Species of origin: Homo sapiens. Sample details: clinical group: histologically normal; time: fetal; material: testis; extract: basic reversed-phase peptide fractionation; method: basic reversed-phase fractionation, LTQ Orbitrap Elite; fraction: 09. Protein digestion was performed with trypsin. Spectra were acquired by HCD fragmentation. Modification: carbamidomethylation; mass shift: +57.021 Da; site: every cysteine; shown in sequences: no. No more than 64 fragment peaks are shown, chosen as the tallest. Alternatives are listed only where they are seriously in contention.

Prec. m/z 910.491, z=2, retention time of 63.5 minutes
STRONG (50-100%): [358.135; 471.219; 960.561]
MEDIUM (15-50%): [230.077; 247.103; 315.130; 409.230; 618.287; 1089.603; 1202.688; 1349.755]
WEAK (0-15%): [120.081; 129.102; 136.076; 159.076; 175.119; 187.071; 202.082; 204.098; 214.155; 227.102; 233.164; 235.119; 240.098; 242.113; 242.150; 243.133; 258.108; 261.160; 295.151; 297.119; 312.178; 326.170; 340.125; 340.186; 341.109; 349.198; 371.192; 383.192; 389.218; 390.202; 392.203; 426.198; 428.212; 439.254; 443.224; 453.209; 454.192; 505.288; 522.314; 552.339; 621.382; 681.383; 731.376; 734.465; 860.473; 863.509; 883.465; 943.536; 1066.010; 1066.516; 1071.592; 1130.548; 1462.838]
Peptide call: (carb)-GEQLFLEPELVIPHR - high
PTMs: carbamylation on the N-terminus
Formula: C83H130N22O24
Calculated monoisotopic mass: 1818.9628 Da
Cleavages seen: 14 of 14
Protein match: Sphingomyelin phosphodiesterase 4 (SMPD4, Q9NXE4)
Order taken from the database: none
Annotation:
120.081 → imm F
175.119 → y1
202.082 → a2
214.155 → QL-CO internal
227.102 → EP internal
230.077 → b2
233.164 → LF-CO internal
235.119 → PH internal
240.098 → EQ-H2O internal
242.150 → QL internal
243.133 → LE internal
258.108 → EQ internal
261.160 → LF internal
295.151 → y2-NH3
312.178 → y2
340.125 → b3-H2O
340.186 → LEP internal
341.109 → b3-NH3
358.135 → b3
371.192 → EQL internal
389.218 → QLF internal
390.202 → FLE internal
392.203 → y3-NH3
409.230 → y3
439.254 → PELV internal
443.224 → a4
453.209 → b4-H2O
454.192 → b4-NH3
471.219 → b4
505.288 → y4-NH3
522.314 → y4
552.339 → PELVI internal
618.287 → b5
621.382 → y5
731.376 → b6
734.465 → y6
860.473 → y14^2+
863.509 → y7
943.536 → y8-NH3
960.561 → y8
1071.592 → y9-H2O
1089.603 → y9
1202.688 → y10
1349.755 → y11
1462.838 → y12